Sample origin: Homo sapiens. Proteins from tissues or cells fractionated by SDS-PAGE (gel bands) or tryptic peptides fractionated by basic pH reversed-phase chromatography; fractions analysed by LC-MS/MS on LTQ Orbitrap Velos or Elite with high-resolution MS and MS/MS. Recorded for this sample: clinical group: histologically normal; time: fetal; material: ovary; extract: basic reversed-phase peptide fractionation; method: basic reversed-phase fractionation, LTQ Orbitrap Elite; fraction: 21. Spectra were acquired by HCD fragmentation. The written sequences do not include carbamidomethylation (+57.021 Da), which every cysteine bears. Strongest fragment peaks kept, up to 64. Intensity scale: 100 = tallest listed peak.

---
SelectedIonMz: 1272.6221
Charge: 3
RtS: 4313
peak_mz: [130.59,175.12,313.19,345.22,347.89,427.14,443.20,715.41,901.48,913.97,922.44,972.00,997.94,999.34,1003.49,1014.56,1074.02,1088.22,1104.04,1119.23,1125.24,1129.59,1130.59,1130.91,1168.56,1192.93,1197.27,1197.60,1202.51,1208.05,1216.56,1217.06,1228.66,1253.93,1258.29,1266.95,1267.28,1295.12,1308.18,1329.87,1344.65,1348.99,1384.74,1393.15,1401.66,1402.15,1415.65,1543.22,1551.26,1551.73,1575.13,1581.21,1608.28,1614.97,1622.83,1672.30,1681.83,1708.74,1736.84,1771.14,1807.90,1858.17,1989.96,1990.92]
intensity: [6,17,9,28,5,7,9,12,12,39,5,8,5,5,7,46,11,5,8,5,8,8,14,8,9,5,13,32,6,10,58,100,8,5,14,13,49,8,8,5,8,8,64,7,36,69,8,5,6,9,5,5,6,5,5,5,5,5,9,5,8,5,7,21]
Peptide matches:
1. [Gln->pyro-Glu]-QDAEQPTRYETLFQALDRNGDGVVDIGELQEGLR, 90%
Modified residues: cyclisation to pyroglutamate on the N-terminus | Elemental formula: C163H255N47O59 | Calculated mass: 3814.8398 Da | Precursor mass error: +1.2 ppm | Bond coverage: 13 of 33 | Protein: Mitochondrial adenyl nucleotide antiporter SLC25A24 (SLC25A24, Q6NUK1) | Location: 16-49 | Species: Homo sapiens | Observed mass: 3814.844 Da
Matched peaks: 175.12 is y1, 345.22 is y3, 715.41 is y6, 901.48 is y8, 1014.56 is y9, 1129.59 is y10, 1228.66 is y11, 1384.74 is y13, 913.97 is y17++, 1308.18 is y24++, 1197.27 is y32+++, 427.14 is b4, 1415.65 is b12, 1216.56 is b21++, 1401.66 is b25++, 1622.83 is y29-NH3++, 1208.05 is b21-NH3++, 1393.15 is b25-NH3++, 1266.95 is p-NH3+++, 313.19 is internal QAL, 443.20 is internal DRNG, 1197.60 is y32+++ isotope, 1217.06 is b21++ isotope, 1267.28 is p-NH3+++ isotope, 1402.15 is b25++ isotope